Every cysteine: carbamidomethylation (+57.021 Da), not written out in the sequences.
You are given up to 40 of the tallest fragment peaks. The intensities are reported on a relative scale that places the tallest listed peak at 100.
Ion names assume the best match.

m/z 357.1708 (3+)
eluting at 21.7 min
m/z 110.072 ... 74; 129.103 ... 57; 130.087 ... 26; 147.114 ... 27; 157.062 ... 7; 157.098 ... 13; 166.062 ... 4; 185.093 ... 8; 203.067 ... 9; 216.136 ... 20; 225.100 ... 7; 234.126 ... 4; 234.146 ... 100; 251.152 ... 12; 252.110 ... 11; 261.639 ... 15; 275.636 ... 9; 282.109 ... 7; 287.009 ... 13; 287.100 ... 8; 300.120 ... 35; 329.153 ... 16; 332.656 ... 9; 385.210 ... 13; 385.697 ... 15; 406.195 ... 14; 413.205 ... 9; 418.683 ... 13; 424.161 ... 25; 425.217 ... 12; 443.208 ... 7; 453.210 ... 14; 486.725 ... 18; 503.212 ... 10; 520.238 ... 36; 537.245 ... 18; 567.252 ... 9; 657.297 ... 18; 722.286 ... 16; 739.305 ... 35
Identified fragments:
147.114  y1
234.146  y2
406.195  y4
520.238  y5
657.297  y6
329.153  y6²⁺
385.697  y7²⁺
443.208  y8²⁺
486.725  y9²⁺
185.093  b2
300.120  b3
413.205  b4
275.636  b5²⁺
332.656  b6²⁺
418.683  b8²⁺
129.103  y1-H2O
130.087  y1-NH3
216.136  y2-H2O
503.212  y5-NH3
252.110  y5-NH3²⁺
282.109  b3-H2O
157.098  a2
385.210  a4
203.067  int. SD
251.152  int. LH
287.100  int. NGD
424.161  int. HNGD
453.210  int. SDLH
110.072  immonium H
Peptide: PSDLHNGDSK, confident
Calculated mass: 1068.4836 Da | Explained intensity: 82% | Source protein: Sulfotransferase 4A1 (SULT4A1, Q9BR01) | Protein positions: 118-127 | Measured neutral mass: 1068.491 Da | Order taken from the database: G7-D8

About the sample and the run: The analysed material came from Homo sapiens. Note that fragmentation was by HCD.